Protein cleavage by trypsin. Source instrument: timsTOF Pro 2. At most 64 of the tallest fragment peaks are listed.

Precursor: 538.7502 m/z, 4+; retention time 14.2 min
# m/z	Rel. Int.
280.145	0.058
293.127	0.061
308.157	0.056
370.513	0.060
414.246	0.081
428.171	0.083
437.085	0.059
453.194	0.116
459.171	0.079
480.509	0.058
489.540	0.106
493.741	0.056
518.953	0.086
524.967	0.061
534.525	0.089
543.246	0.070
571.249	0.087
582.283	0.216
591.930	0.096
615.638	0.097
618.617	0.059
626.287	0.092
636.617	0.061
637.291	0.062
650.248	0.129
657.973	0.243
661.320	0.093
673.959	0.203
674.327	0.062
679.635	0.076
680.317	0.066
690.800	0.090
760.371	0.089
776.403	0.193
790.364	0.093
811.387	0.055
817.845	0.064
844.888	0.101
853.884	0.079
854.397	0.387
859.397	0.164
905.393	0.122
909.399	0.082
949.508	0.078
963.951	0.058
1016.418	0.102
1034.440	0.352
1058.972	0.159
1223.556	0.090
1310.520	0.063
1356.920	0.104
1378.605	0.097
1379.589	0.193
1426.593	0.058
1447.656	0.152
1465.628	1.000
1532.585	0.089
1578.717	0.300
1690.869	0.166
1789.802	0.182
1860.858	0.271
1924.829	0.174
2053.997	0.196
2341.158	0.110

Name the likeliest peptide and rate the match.
1. VQAM[+15.9949]QISSEKEEDDNEKR - near certain, 98%

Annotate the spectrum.
414.246 y3-H2O
453.194 y7++
618.617 y15+++
637.291 y10-H2O++
661.320 y5
680.317 b12-NH3++
844.888 y14-H2O++
853.884 y14++
905.393 y7
1016.418 y8-H2O
1034.440 y8
1378.605 y11
1447.656 y12-H2O
1465.628 y12
1578.717 y13
1789.802 y15-CH4SO
1924.829 y16